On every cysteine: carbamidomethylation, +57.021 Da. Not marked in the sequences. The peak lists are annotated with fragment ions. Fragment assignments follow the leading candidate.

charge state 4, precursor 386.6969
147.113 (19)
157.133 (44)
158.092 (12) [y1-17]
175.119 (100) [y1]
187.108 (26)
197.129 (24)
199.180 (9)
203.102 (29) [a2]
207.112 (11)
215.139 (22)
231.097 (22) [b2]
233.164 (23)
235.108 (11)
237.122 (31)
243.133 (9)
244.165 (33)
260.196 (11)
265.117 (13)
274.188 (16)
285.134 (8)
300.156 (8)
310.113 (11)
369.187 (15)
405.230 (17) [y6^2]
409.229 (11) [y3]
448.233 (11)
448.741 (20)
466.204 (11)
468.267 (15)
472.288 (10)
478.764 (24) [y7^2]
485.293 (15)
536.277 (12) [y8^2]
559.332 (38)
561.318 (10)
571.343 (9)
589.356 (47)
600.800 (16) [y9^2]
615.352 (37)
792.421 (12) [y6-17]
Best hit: TEIEDFPRFPHR
ID confidence: 0.99
Mods: none | Formula: C70H102N20O20 | Error: +0.4 ppm | Matched intensity: 31% | Bonds covered: 7 of 11 | Taxon: Homo sapiens

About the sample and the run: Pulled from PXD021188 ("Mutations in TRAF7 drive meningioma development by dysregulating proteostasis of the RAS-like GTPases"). The biological source of the sample is Homo sapiens. The study asks how loss of the E3 ubiquitin ligase TRAF7, mutated in meningioma, rewires the proteome of primary meningeal cells. These shotgun proteome runs likely compare TRAF7 knockdown (shTRAF7) with GFP control knockdown (shGFP), in triplicate. Digested with trypsin. The instrument in this experiment was Q Exactive HF.